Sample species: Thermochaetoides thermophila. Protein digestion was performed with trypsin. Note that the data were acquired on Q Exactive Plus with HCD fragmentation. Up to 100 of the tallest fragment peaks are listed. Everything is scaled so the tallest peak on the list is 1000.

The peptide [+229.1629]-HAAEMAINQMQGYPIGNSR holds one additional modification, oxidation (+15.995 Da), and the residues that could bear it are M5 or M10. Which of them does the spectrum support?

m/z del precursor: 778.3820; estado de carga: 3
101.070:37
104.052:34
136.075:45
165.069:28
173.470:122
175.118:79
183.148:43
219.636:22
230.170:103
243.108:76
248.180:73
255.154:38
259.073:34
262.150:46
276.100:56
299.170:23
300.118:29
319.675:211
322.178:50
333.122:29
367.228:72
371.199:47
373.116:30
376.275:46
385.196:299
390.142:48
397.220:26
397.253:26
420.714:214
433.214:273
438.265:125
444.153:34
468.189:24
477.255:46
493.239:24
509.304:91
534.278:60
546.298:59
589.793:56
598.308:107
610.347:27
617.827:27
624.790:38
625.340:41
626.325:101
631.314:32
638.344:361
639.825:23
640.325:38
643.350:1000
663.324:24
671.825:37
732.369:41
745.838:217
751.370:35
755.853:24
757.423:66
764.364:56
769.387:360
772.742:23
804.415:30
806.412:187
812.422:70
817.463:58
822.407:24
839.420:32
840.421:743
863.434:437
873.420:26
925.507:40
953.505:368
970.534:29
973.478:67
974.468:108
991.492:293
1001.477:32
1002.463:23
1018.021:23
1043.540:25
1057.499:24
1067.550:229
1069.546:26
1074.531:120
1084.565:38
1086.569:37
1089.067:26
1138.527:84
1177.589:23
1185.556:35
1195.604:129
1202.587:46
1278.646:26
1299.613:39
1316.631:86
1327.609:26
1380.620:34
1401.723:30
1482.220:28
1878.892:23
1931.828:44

Modification at M10 explains b5 at 769.387, b6 at 840.421 and b7 at 953.505; modification at M5 does not. The modified site is M10, giving [+229.1629]-HAAEMAINQM[+15.9949]QGYPIGNSR.

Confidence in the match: 0.99
Marked peaks: 175.12 (y1), 262.15 (y2), 433.21 (y4), 546.30 (y5), 643.35 (y6), 322.18 (y6^2+), 806.41 (y7), 863.43 (y8), 991.49 (y9), 1138.53 (y10), 1380.62 (y12), 367.23 (b1), 438.27 (b2), 219.64 (b2^2+), 509.30 (b3), 255.15 (b3^2+), 638.34 (b4), 319.68 (b4^2+), 769.39 (b5), 385.20 (b5^2+), 840.42 (b6), 420.71 (b6^2+), 953.51 (b7), 477.26 (b7^2+), 1067.55 (b8), 534.28 (b8^2+), 1195.60 (b9), 598.31 (b9^2+), 671.83 (b10^2+), 764.36 (b12^2+), 625.34 (y6-H2O), 626.33 (y6-NH3), 973.48 (y9-H2O), 974.47 (y9-NH3), 1074.53 (y10-CH4SO), 1202.59 (y11-CH4SO), 624.79 (y11-H2O^2+), 1316.63 (y12-CH4SO), 751.37 (b5-H2O), 822.41 (b6-H2O), 1177.59 (b9-H2O), 589.79 (b9-NH3^2+), 1278.65 (b10-CH4SO), 755.85 (b12-NH3^2+), 610.35 (a4), 812.42 (a6), 925.51 (a7), 243.11 (internal-NQ), 276.10 (internal-QM[+15.9949]), 299.17 (internal-AIN), 333.12 (internal-M[+15.9949]QG), 390.14 (internal-NQM[+15.9949]), 101.07 (Q immonium), 104.05 (M immonium), 136.08 (Y immonium), 230.17 (whole tag)